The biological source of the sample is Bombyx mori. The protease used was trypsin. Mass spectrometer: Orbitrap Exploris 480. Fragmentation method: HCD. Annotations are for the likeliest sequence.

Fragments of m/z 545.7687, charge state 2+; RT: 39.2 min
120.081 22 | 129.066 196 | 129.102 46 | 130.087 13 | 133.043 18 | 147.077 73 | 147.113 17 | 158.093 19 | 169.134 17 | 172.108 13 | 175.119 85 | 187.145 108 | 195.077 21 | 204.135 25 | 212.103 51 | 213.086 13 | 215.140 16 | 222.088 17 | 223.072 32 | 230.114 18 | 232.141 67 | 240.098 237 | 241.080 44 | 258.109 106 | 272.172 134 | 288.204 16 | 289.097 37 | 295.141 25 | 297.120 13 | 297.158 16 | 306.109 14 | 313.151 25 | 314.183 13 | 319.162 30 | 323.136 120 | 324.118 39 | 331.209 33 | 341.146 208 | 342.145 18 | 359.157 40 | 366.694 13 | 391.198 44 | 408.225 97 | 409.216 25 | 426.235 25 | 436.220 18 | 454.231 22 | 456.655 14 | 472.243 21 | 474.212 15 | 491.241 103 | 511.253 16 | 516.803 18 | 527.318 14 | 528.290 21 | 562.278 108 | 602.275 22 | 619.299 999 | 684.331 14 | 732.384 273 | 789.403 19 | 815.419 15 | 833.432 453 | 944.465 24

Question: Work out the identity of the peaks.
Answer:
int GA: 129.066
Imm-C(cam): 133.043
y1-NH3: 158.093
y1: 175.119
int TI-CO: 187.145
int TI: 215.140
a2: 230.114
y2: 232.141
b2-H2O: 240.098
b2-NH3: 241.080
b2: 258.109
int GAC[Carbamidomethyl]: 289.097
y3-NH3: 314.183
y3: 331.209
b3-H2O: 341.146
b3: 359.157
y7 2+: 366.694
b4-H2O: 454.231
b4: 472.243
y4-NH3: 474.212
y4: 491.241
b5-H2O: 511.253
y5: 562.278
y6-NH3: 602.275
y6: 619.299
y7: 732.384
y8-H2O: 815.419
y8: 833.432
y9-NH3: 944.465

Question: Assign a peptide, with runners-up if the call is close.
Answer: EQTIGAC[Carbamidomethyl]VGR
Certainty: near certain

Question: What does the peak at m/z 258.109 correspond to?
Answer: m/z 258.109, ion b2, the first 2 residues (EQ), charge 1+.

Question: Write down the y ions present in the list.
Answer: y1, y2, y3, y4, y5, y6, y7 and y8.

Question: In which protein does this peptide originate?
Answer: ATP-citrate synthase (A0A8R2R5N8), residues 91 to 100.